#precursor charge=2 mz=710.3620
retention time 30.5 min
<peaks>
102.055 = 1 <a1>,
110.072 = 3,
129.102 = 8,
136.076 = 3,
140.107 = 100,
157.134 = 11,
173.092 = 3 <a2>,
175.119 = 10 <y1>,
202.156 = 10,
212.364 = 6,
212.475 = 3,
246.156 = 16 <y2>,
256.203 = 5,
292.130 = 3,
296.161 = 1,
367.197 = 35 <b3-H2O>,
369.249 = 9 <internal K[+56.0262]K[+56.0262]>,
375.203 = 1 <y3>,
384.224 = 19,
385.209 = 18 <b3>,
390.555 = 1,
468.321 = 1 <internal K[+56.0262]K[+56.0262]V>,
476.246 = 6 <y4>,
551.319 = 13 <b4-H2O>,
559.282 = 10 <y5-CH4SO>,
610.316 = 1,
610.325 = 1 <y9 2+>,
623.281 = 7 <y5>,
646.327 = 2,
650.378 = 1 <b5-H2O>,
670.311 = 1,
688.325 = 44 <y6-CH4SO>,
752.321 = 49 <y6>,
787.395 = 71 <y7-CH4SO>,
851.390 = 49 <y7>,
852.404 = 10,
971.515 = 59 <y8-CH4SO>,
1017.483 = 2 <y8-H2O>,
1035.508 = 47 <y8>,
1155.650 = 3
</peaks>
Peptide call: EAK[+56.0262]K[+56.0262]VEM[+15.9949]TEAR [0.90]
Modified residues: propionylation on K3, propionylation on K4 and oxidation on M7
Error: +1.3 ppm
Matched intensity: 71%
Source protein: Nucleolar protein 58 (NOP58, Q12499)
Position in protein: 415-425
Measured neutral mass: 1418.709 Da
Residues the ladder does not order: E1-A2

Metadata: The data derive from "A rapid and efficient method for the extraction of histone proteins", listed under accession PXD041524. The sample under study is from Saccharomyces cerevisiae. Proteolysis was carried out with trypsin. The measurements were made on Q Exactive HF.